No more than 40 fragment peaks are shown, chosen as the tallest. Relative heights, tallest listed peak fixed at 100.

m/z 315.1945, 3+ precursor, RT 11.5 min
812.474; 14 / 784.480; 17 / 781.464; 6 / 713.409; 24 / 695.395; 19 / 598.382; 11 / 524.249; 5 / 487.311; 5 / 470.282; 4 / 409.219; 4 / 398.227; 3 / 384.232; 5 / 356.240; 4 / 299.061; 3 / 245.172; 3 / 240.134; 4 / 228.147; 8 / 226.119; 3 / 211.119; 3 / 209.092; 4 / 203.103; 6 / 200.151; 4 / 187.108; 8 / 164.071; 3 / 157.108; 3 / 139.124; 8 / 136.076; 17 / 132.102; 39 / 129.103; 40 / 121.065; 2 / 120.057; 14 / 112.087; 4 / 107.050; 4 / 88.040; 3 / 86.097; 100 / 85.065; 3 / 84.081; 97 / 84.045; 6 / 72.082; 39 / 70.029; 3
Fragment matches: 132.102: y1; 228.147: b2; 356.240: b3; 470.282: b4; 598.382: b5; 713.409: b6; 812.474: b7; 211.119: b2-NH3; 695.395: b6-H2O; 398.227: b7-NH3++; 200.151: a2; 784.480: a7; 72.082: Imm-V; 84.081: Imm-K-NH3; 86.097: Imm-L/I; 88.040: Imm-D; 112.087: Imm-R-NH3
Interpretation: RAKNKDVL (0.99)
PTMs: none
Error: +0.6 ppm
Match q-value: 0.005
Taxon: Homo sapiens
Measured neutral mass: 942.562 Da

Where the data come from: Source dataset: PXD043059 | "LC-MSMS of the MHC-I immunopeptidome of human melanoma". Species: Homo sapiens. The peptides were analyzed without enzymatic digestion. Run on orbitrap.